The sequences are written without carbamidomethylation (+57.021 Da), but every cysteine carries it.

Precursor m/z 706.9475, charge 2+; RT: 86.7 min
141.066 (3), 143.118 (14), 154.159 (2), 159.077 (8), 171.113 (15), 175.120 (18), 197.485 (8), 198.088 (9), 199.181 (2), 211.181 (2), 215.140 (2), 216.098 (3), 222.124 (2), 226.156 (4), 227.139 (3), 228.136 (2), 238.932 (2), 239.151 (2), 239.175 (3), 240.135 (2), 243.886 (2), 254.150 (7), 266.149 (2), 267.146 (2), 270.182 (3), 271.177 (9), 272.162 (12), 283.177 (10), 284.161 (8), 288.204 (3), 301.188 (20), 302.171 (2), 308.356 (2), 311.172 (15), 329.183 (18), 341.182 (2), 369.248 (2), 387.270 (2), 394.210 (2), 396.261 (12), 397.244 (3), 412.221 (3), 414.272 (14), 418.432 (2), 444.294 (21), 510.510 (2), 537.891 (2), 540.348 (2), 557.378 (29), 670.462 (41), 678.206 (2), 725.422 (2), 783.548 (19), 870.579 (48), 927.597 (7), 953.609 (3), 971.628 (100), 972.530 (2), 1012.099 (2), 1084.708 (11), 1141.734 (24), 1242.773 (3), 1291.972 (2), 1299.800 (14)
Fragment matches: y9 971.628, y8 870.579, y6 670.462, y5 557.378, y11 1141.734, y4 444.294, a4 301.188, y7 783.548, y1 175.120, b4 329.183, b2 171.113, b4-H2O 311.172, a2 143.118, y13 1299.800, b3 272.162, y10 1084.708, y2-NH3 271.177, internal GTG-H2O 198.088, internal ITS-H2O 284.161, internal GT 159.077, b3-H2O 254.150, internal GT-H2O 141.066, y9-H2O 953.609, internal LGV 270.182, y2 288.204, internal GTG 216.098, y12 1242.773, internal ITS 302.171, b8-H2O 725.422, y3 387.270, y5-NH3 540.348, internal IT 215.140
First choice: IGTGITSLILGVIR - very high
PTMs: none
Elemental formula: C64H117N17O18
Theoretical neutral mass: 1411.8762 Da
Mass error: +3.0 ppm
Explained intensity: 82%
Cleavages seen: 13 of 13
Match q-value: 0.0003
Organism: Equus caballus

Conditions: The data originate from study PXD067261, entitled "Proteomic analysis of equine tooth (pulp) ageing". Source organism: Equus caballus. Recorded for this sample: material: dental pulp of cheek tooth; extract: guanidine hydrochloride extract. The protein sample was treated with trypsin for digestion. Mass spectrometer used: Q Exactive HF.